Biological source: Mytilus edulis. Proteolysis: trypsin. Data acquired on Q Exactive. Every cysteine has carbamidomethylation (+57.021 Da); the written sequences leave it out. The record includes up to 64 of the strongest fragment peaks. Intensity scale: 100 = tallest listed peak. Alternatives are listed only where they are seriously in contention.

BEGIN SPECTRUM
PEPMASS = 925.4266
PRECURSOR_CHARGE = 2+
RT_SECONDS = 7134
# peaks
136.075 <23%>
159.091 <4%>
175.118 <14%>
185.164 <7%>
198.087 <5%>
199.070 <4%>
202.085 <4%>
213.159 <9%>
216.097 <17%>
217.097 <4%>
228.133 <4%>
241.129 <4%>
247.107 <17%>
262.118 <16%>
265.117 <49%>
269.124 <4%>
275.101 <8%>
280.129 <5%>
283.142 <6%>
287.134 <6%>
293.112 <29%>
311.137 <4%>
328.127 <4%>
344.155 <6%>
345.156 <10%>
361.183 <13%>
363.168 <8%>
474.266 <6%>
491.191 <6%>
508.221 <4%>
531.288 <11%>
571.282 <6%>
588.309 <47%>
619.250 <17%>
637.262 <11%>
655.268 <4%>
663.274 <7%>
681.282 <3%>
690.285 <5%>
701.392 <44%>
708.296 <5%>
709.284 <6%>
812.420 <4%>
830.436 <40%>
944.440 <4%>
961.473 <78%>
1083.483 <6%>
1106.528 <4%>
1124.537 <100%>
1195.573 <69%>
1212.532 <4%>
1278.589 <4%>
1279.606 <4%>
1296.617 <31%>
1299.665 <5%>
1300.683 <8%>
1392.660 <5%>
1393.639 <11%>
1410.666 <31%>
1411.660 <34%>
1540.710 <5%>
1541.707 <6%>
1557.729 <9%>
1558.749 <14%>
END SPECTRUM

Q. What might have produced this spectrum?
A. EYFNTAYMELGGLGER
Conf.: near certain, 99%

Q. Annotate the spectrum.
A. 136.08: Y immonium; 175.12: y1; 198.09: int(NT-H2O); 216.10: int(NT); 228.13: int(LGG); 262.12: int(FN); 265.12: a2; 275.10: b2-H2O; 283.14: int(YF-CO); 287.13: y2-NH3; 293.11: b2; 311.14: int(YF); 344.16: y3-NH3; 345.16: int(FNT-H2O); 361.18: y3; 363.17: int(FNT); 474.27: y4; 531.29: y5; 571.28: y6-NH3; 588.31: y6; 637.26: b5-H2O; 655.27: b5; 701.39: y7; 708.30: b6-H2O; 709.28: b6-NH3; 812.42: y8-H2O; 830.44: y8; 944.44: y9-NH3; 961.47: y9; 1106.53: y10-H2O; 1124.54: y10; 1195.57: y11; 1279.61: y12-NH3; 1296.62: y12; 1392.66: y13-H2O; 1393.64: y13-NH3; 1410.67: y13; 1411.66: y13 13C; 1540.71: y14-NH3; 1541.71: y14-NH3 13C; 1557.73: y14